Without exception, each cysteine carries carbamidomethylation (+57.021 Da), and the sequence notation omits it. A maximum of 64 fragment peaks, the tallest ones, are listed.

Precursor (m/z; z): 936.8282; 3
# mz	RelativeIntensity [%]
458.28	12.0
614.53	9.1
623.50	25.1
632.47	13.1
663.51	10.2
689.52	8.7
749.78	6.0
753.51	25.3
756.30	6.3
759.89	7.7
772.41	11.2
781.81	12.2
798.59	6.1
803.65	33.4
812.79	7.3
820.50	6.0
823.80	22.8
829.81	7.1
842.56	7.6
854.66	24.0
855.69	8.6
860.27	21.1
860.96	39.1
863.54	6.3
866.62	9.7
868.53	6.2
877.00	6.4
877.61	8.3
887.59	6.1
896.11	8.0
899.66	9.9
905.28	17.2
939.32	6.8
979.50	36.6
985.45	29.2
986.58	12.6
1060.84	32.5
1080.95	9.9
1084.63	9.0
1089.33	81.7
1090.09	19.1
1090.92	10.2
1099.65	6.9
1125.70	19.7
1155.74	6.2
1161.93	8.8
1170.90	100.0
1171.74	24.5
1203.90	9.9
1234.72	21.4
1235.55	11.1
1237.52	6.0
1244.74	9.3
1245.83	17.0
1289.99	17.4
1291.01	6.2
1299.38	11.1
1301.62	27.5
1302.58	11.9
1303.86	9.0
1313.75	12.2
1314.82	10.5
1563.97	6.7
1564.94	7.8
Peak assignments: y(7) = 663.51 | y(9) +AE = 863.54 | y(12) +LLR = 1245.83 | y(12) 2+ = 623.50 | y(15) 2+ +TGD = 759.89 | y(16) 2+ +S = 803.65 | y(17) 2+ +L = 860.27 | y(19) 2+ +TH = 979.50 | y(20) 2+ +Y = 1060.84 | y(21) 2+ +G = 1089.33 | y(22) 2+ +Y = 1170.90 | y(23) 2+ +K = 1234.72 | y(23) 3+ = 823.80 | b(5) = 632.47 | b(6) +G = 689.52 | b(10) = 1203.90 | b(14) = 1563.97 | b(5)-H2O = 614.53 | b(14) isotope = 1564.94
Top hit: IVQKYGYTHLSTGDLLRAEVSSGSAR
Match probability: 0.90
Also possible: nothing close
Error: +2.2 ppm
Intensity explained: 46%
Observed mass: 2807.463 Da
Order taken from the database: I1-Q3, T8-H9, T12-D14, L15-R17, A18-E19, V20-R26

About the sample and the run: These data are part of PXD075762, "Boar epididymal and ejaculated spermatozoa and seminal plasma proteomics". The sample originates from Sus scrofa domesticus. Conditions of this sample: strain: Pietrain; material: epididymal spermatozoa; health: mature fertile; fraction: gel band 14; extract: SDS extraction, SDS-PAGE in-gel tryptic digest. The digest was prepared with trypsin. Acquired on LTQ Orbitrap Velos with CID. Fragment masses are of low resolution, good to about 0.5 m/z.